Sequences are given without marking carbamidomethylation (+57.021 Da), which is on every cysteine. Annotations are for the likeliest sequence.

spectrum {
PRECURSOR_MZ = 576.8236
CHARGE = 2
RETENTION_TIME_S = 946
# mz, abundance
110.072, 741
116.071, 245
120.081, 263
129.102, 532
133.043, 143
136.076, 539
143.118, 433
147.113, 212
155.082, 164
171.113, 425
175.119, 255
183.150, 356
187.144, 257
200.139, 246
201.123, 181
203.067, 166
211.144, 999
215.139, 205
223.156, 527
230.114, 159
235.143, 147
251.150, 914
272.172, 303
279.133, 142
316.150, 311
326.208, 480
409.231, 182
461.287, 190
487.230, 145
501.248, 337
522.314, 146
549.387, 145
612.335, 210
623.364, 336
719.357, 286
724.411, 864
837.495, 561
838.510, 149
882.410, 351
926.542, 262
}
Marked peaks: 724.411 [y6]; 110.072 [imm H]; 837.495 [y7]; 623.364 [y5]; 316.150 [b3]; 272.172 [y2]; 175.119 [y1]; 409.231 [y3]; 203.067 [b2]; 522.314 [y4]
Match: SDILTTIHPR
Probability: 99%
Chemical formula: C50H85N15O16
Theoretical neutral mass: 1151.6299 Da
Mass error: +2.4 ppm
Share of listed intensity explained: 29%
Backbone bonds with an ion: 8 of 9
Species: Saccharomyces cerevisiae
Order not shown by the fragments: S1-D2

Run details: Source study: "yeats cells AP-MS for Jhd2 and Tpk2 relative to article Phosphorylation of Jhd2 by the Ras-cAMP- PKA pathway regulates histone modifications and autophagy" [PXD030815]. The sample comes from Saccharomyces cerevisiae. Sample conditions: material: affinity-purified protein complexes from cell lysate; medium: YPD rich medium; time: grown to OD600 1.0; extract: anti-FLAG or IgG bead affinity purification, on-bead trypsin digest. The peptides result from digestion with trypsin. Measured on Q Exactive HF (HCD).